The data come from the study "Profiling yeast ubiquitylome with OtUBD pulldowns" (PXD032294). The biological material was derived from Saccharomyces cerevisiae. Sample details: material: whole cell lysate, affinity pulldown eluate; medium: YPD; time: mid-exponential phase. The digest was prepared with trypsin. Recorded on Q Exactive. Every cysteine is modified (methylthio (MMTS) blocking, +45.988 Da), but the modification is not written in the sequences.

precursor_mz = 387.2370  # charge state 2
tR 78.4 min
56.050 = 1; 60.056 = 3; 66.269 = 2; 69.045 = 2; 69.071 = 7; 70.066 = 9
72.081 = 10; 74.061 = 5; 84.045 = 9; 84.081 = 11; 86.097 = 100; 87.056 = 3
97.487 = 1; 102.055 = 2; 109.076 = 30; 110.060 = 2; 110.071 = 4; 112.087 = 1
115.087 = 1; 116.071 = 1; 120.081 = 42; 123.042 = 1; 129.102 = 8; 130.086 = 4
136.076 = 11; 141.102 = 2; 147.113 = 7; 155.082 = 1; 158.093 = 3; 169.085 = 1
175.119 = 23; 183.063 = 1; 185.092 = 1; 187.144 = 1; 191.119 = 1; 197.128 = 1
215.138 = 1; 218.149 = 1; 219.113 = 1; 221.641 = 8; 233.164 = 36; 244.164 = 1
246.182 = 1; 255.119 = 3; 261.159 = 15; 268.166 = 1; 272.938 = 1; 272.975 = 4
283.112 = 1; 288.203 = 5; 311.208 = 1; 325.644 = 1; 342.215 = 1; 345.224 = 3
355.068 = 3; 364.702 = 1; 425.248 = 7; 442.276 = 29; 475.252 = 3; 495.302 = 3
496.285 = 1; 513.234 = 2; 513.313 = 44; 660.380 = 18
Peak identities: 175.119 = y1, 288.203 = y2, 345.224 = y3, 442.276 = y4, 221.641 = y4++, 513.313 = y5, 660.380 = y6, 261.159 = b2, 158.093 = y1-NH3, 425.248 = y4-NH3, 496.285 = y5-NH3, 233.164 = a2, 155.082 = internal PG, 191.119 = internal FA-CO, 219.113 = internal FA, 268.166 = internal PGL, 70.066 = imm(P), 86.097 = imm(L/I), 112.087 = imm(R-NH3), 120.081 = imm(F)
Peptide candidates:
- IFAPGLR 99%
Modified residues: none
Elemental formula: C37H60N10O8
Monoisotopic mass: 772.4596 Da
Mass error: -0.1 ppm
Bond coverage: 6 of 6
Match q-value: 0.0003
Stretches of unproven order: none